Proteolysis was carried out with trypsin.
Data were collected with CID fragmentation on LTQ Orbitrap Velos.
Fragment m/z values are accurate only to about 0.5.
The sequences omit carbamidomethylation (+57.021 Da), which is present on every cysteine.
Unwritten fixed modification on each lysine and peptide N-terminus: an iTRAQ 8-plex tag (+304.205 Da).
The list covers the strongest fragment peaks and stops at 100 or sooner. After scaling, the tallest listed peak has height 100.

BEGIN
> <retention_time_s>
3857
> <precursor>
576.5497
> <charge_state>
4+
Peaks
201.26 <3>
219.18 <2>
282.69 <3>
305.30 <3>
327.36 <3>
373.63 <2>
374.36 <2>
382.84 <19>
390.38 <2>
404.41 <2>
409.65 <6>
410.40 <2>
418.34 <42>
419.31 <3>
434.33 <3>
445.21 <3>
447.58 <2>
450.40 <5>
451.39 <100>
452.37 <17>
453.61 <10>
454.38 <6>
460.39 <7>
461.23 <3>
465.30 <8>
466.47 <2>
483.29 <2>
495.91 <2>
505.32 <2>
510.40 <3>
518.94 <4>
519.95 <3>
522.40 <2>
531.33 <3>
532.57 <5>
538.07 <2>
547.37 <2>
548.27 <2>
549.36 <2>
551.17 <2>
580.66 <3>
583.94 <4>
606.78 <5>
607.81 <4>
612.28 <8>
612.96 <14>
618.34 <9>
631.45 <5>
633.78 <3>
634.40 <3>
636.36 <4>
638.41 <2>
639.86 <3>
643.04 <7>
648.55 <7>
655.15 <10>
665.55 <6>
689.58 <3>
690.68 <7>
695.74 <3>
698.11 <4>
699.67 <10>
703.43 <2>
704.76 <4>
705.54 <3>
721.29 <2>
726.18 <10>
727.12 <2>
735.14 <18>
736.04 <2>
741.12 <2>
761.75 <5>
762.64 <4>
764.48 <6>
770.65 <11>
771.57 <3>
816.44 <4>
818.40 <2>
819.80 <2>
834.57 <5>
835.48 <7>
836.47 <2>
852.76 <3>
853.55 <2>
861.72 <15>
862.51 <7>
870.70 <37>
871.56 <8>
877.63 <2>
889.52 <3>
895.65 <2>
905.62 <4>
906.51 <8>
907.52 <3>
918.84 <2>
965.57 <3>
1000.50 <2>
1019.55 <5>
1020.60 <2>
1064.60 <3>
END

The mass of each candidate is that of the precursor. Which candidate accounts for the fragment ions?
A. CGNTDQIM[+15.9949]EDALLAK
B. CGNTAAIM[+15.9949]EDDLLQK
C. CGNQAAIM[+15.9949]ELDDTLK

C

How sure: 0.99
Marked peaks:
451.39	y1
418.34	b5²⁺
870.70	b13²⁺
382.84	b4²⁺
735.14	y10²⁺
452.37	y1 13C
861.72	b13-H2O²⁺
770.65	y11²⁺
726.18	y10-H2O²⁺
699.67	y9²⁺
618.34	b3-H2O
906.51	b6
465.30	b1
835.48	b5
764.48	b4
665.55	y3
1019.55	b7
636.36	b3
907.52	b6 13C
889.52	b6-NH3
895.65	y5
1020.60	b7 13C
466.47	b1 13C
836.47	b5 13C